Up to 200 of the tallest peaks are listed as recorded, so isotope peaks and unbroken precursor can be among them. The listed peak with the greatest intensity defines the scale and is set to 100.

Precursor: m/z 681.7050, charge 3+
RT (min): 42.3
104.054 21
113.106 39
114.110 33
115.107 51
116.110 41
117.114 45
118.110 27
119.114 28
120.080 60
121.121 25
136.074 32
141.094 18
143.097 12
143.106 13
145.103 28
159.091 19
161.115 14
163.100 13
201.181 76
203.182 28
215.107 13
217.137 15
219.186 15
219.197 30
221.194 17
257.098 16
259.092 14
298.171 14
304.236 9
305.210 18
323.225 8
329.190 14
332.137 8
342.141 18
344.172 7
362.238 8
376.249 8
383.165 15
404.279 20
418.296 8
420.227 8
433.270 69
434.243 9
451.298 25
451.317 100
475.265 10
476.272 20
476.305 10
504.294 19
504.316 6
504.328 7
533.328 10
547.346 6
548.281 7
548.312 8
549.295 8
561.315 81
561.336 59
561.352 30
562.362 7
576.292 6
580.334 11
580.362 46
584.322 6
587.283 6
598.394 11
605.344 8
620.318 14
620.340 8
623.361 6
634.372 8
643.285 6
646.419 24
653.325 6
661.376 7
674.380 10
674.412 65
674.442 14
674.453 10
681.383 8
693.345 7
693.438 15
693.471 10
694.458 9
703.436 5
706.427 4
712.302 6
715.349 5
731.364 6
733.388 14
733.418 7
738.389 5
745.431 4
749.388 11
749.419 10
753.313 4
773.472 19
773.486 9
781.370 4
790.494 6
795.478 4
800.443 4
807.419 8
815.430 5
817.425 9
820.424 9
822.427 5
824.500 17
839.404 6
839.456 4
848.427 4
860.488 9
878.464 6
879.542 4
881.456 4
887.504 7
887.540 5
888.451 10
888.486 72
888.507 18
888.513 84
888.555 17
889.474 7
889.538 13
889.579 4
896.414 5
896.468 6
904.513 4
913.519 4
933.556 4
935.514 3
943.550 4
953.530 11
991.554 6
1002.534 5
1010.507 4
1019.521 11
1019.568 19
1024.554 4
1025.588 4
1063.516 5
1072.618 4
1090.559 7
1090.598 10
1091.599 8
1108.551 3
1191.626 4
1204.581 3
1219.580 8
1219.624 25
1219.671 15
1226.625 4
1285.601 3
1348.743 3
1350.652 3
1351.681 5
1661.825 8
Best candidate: [+304.2054]-QAGIVDMAEMLEK[+304.2054] (0.99)
Modifications: an iTRAQ 8-plex tag on the N-terminus and an iTRAQ 8-plex tag on K13 | Elemental formula: C74[13C]14H151N21[15N]2O27S2 | Monoisotopic mass: 2042.1002 Da | Precursor mass error: -3.4 ppm | Intensity explained: 37% | Bonds covered: 12 of 12 | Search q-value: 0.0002 | Neutral mass: 2042.093 Da | Stretches of unproven order: none
Fragment matches: y1+ 451.32, y2+ 580.36, y3+ 693.44, y4+ 824.50, y5+ 953.53, y6+ 1024.55, b1+ 433.27, b2+ 504.32, b3+ 561.34, b4+ 674.41, b5+ 773.49, b6+ 888.51, b7+ 1019.57, b8+ 1090.60, b9+ 1219.62, b10+ 1350.65, y2-H2O+ 562.36, y5-H2O+ 935.51, y9-H2O+ 1351.68, y10-NH3++ 733.39, b7-NH3+ 1002.53, a2+ 476.31, a3+ 533.33, a4+ 646.42, a7+ 991.55, immonium M 104.05, tag reporter 113.11, tag reporter 114.11, tag reporter 115.11, tag reporter 116.11, tag reporter 117.11, tag reporter 118.11, tag reporter 119.11, tag reporter 121.12, b8+ M+1 1091.60

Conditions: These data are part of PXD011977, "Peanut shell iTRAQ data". Source organism: Arachis hypogaea. enzyme=trypsin. The spectra were recorded on TripleTOF 5600.